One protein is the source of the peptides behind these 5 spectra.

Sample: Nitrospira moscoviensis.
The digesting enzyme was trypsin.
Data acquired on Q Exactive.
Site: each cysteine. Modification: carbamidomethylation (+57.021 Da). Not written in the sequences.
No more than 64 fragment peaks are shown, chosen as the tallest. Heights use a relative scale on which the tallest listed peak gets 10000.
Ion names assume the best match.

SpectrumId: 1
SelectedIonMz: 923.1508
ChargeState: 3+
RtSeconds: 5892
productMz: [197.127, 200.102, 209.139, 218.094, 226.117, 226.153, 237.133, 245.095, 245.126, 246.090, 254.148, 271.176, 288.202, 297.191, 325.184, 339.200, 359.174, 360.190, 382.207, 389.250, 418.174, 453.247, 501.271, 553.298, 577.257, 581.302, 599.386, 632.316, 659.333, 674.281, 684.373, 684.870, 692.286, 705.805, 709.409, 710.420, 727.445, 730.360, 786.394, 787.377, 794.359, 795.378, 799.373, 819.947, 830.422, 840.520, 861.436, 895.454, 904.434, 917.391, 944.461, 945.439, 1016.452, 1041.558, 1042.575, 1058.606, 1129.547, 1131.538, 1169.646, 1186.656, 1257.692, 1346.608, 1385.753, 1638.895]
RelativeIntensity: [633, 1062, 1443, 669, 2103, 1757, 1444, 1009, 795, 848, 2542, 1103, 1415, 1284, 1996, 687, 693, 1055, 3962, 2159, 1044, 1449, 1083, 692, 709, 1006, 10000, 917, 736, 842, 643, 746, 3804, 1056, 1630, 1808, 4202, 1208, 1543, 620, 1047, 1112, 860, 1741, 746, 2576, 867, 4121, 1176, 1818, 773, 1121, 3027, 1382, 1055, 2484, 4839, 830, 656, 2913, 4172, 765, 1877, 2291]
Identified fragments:
288.202,y_2
389.250,y_3
599.386,y_5
727.445,y_6
840.520,y_7
1058.606,y_8
1186.656,y_9
1257.692,y_10
1385.753,y_11
1638.895,y_14
819.947,y_14++
1169.646,y_21++
577.257,b_5
692.286,b_6
917.391,b_9
1016.452,b_10
1129.547,b_11
271.176,y_2-NH3
710.420,y_6-NH3
1041.558,y_8-NH3
684.373,y_11-H2O++
684.870,y_11-NH3++
226.117,b_2-H2O
674.281,b_6-H2O
200.102,int(QA)
254.148,int(PGV)
325.184,int(PGAV)
339.200,int(IQP)
382.207,int(PGVQ)
418.174,int(AQW[Dioxidation])
453.247,int(PGVQA)
581.302,int(PGVQAQ)
Candidate: DKEGFDPGAVIPGVQAQW[Dioxidation]IQPLTIR (probable)

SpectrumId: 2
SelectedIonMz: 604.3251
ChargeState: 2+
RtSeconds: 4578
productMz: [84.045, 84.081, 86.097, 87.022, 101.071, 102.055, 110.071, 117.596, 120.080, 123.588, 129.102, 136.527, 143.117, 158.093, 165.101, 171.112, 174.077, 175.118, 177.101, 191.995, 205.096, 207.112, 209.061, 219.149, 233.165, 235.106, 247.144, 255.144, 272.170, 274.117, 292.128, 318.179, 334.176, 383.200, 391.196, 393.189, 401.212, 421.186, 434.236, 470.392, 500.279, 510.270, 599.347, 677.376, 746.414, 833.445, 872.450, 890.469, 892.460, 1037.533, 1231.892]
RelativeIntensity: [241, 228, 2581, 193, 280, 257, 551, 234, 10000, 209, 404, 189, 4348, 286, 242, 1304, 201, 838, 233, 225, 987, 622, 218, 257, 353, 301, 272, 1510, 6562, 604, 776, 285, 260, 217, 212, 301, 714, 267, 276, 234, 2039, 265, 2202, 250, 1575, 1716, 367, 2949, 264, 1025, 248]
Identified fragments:
175.118,y_1
272.170,y_2
401.212,y_3
500.279,y_4
599.347,y_5
746.414,y_6
833.445,y_7
890.469,y_8
1037.533,y_9
171.112,b_2
318.179,b_3
158.093,y_1-NH3
255.144,y_2-NH3
383.200,y_3-H2O
872.450,y_8-H2O
510.270,y_9-H2O++
143.117,a_2
177.101,int(FG-CO)
205.096,int(FG)
207.112,int(SF-CO)
219.149,int(FV-CO)
235.106,int(SF)
247.144,int(FV)
274.117,int(FGS-H2O)
292.128,int(FGS)
334.176,int(SFV)
391.196,int(GSFV)
84.045,imm(E-H2O)
86.097,imm(L/I)
102.055,imm(E)
120.080,imm(F)
Candidate: GLFGSFVVEPR (secure)

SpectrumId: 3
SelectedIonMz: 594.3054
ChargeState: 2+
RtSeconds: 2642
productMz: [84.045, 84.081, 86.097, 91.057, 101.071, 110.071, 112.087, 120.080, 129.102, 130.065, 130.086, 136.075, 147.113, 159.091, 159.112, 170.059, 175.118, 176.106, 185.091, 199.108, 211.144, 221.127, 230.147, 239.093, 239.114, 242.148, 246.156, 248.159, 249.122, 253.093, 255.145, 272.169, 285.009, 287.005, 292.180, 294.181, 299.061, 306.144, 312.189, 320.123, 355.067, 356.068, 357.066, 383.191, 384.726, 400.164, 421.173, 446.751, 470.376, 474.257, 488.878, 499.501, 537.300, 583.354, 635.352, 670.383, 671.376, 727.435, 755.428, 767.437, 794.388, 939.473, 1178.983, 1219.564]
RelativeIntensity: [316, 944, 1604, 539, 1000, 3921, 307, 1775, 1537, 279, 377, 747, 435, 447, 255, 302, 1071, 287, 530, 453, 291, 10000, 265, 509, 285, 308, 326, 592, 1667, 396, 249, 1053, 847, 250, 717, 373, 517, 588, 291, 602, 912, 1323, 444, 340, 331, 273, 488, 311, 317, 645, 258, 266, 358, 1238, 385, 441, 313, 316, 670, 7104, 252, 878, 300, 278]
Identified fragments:
175.118,y_1
272.169,y_2
583.354,y_5
292.180,y_5++
670.383,y_6
767.437,y_7
249.122,b_2
306.144,b_3
421.173,b_4
255.145,y_2-NH3
221.127,a_2
185.091,int(PS)
199.108,int(PT)
211.144,int(IP)
294.181,int(PTI-H2O)
312.189,int(PTI)
320.123,int(FGD)
383.191,int(PSPT)
86.097,imm(L/I)
112.087,imm(R-NH3)
120.080,imm(F)
Candidate: TFGDPSPTIPR (secure)

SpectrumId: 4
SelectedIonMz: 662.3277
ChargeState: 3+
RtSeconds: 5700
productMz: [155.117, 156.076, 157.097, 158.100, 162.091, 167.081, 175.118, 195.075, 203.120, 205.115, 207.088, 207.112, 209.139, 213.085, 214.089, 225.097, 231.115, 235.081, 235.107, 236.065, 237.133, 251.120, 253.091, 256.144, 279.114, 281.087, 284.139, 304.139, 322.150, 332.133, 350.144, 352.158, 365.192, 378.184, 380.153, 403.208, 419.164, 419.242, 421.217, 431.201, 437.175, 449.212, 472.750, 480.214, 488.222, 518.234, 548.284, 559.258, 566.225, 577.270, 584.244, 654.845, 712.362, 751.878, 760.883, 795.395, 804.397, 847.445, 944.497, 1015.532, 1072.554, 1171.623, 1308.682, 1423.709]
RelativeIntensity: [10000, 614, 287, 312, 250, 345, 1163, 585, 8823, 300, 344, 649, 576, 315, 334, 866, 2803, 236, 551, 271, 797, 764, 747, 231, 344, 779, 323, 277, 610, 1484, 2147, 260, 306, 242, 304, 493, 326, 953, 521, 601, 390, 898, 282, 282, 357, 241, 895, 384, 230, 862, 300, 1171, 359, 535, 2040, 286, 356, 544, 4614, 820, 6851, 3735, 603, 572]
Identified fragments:
175.118,y_1
419.242,y_3
548.284,y_4
847.445,y_6
944.497,y_7
472.750,y_7++
1015.532,y_8
1072.554,y_9
1171.623,y_10
1308.682,y_11
654.845,y_11++
1423.709,y_12
712.362,y_12++
760.883,y_13++
804.397,y_14++
231.115,b_2
378.184,b_3
751.878,y_13-H2O++
795.395,y_14-H2O++
203.120,a_2
157.097,int(VG)
207.112,int(FS-CO)
209.139,int(HV-CO)
213.085,int(PN[Deamidated])
225.097,int(N[Deamidated]H-CO)
235.107,int(FS)
237.133,int(HV)
251.120,int(MF-CO)
253.091,int(N[Deamidated]H)
256.144,int(PW-CO)
279.114,int(MF)
284.139,int(PW)
350.144,int(PN[Deamidated]H)
352.158,int(N[Deamidated]HV)
365.192,int(HVGA)
437.175,int(SPN[Deamidated]H)
449.212,int(PN[Deamidated]HV)
577.270,int(PN[Deamidated]HVGA)
Candidate: VMFSPN[Deamidated]HVGAPWLEMIR (secure)

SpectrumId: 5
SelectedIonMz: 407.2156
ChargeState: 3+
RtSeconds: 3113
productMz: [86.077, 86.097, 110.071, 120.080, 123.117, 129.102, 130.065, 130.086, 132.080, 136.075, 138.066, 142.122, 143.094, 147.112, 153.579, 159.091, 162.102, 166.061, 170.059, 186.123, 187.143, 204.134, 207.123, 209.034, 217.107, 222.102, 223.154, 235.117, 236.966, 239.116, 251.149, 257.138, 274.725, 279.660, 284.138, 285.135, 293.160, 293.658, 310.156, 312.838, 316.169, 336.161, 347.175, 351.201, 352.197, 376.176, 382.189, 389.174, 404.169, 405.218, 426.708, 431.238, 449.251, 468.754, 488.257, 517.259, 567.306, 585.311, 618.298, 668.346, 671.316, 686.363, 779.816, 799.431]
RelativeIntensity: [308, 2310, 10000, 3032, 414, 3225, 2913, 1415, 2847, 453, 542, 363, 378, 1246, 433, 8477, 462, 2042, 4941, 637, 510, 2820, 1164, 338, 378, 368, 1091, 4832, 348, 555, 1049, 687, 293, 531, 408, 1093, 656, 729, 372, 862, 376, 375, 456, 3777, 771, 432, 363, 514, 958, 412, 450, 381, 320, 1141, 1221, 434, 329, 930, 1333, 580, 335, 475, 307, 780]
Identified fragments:
147.112,y_1
204.134,y_2
351.201,y_3
488.257,y_4
585.311,y_5
293.160,y_5++
686.363,y_6
468.754,y_8++
312.838,y_8+++
284.138,b_2
129.102,y_1-H2O
130.086,y_1-NH3
186.123,y_2-H2O
668.346,y_6-H2O
207.123,int(PH-CO)
223.154,int(HL-CO)
235.117,int(PH)
251.149,int(HL)
257.138,int(HF-CO)
285.135,int(HF)
352.197,int(HLT)
382.189,int(PHF)
449.251,int(PHLT)
86.097,imm(L/I)
110.071,imm(H)
120.080,imm(F)
159.091,imm(W)
Candidate: WPHLTPHFGK (secure)

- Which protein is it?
  Plastocyanin-like domain-containing protein (NITMOv2_3660, A0A0K2GHG0).